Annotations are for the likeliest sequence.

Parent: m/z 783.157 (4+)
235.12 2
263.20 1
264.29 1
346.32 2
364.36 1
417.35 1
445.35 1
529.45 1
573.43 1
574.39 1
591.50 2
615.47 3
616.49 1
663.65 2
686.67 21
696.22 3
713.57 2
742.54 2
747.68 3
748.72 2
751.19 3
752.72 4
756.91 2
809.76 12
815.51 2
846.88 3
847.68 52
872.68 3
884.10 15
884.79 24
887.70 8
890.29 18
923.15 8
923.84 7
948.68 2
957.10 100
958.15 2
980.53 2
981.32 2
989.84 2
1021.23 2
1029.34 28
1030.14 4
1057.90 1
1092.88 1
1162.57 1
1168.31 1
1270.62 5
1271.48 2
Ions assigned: 615.47 (y5); 872.68 (y8); 696.22 (y12++); 752.72 (y13++); 1270.62 (y22++); 923.15 (y24+++); 989.84 (y26+++); 616.49 (y5 13C)
Possible identities:
1) YVTVQPYTSQSKDEIGFEK[+57.0215]GVTVEVIR (confidence 25%)
2) YVTVQPYTSQSKDEIGFE[+57.0215]KGVTVEVIR (confidence 5%)
Same sequence; the site is what is uncertain.

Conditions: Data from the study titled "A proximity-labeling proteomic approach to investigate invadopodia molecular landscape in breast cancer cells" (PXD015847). The sample derives from Homo sapiens. BioID proximity biotinylation was used to map the in-cell neighbours of the invadopodia protein Tks5 in MDA-MB-231 breast cancer cells seeded on gelatin. Biotinylated proteins captured from cells expressing full-length Tks5-BirA*, PX-domain-deleted Tks5-BirA* (short form, not localized to invadopodia) or BirA* alone were compared by label-free quantification, with biological duplicates each injected three times. Sample conditions: strain: MDA-MB-231; material: cells; extract: avidin pulldown of biotinylated proteins. Enzyme used for proteolysis: trypsin. The instrument in this experiment was LTQ Orbitrap Velos. MS2 resolution: low (0.5 m/z tolerance).